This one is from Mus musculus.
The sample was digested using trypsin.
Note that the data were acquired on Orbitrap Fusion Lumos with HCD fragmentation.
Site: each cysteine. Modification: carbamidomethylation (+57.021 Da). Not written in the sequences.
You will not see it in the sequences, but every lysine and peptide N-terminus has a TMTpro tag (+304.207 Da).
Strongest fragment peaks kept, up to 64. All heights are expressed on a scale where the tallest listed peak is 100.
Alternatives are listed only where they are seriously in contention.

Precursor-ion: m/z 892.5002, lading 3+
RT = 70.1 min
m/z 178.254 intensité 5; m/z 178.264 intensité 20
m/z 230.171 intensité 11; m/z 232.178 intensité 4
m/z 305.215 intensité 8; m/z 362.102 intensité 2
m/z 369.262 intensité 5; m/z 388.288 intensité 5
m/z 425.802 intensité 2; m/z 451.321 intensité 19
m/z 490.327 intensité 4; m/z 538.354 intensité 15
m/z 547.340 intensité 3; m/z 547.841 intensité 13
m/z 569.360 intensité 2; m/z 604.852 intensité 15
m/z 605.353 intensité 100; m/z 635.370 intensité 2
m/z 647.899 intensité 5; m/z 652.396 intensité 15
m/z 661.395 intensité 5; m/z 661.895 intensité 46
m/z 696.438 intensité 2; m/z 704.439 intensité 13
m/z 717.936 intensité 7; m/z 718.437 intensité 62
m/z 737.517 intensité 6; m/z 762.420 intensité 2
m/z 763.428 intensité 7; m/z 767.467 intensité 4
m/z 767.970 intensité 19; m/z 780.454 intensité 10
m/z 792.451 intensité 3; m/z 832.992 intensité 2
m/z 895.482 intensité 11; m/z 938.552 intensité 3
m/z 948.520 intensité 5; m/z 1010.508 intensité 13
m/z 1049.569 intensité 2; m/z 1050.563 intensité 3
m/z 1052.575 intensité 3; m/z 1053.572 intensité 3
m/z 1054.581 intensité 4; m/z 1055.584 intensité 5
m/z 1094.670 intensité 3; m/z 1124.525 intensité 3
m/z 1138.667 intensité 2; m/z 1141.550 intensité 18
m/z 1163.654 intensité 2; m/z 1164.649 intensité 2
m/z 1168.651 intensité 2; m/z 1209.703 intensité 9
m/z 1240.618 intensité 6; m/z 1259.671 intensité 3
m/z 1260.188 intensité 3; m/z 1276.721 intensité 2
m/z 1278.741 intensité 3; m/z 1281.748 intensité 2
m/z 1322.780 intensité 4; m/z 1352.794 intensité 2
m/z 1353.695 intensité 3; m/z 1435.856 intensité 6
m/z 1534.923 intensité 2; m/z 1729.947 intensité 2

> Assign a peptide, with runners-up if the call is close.
- KLEDDILVMDDQNSK	firm, 99%

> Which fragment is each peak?
305.22 tag ion
362.10 internal MDD
369.26 b1^2
425.80 b2^2
451.32 y1
490.33 b3^2
538.35 y2
547.84 b4^2
605.35 b5^2
635.37 y3-17
652.40 y3
661.90 b6^2
718.44 b7^2
737.52 b1
763.43 y4-17
767.97 b8^2
780.45 y4
895.48 y5
948.52 b11^2
1010.51 y6
1094.67 b4
1124.53 y7-17
1141.55 y7
1209.70 b5
1240.62 y8
1322.78 b6
1353.70 y9
1435.86 b7
1534.92 b8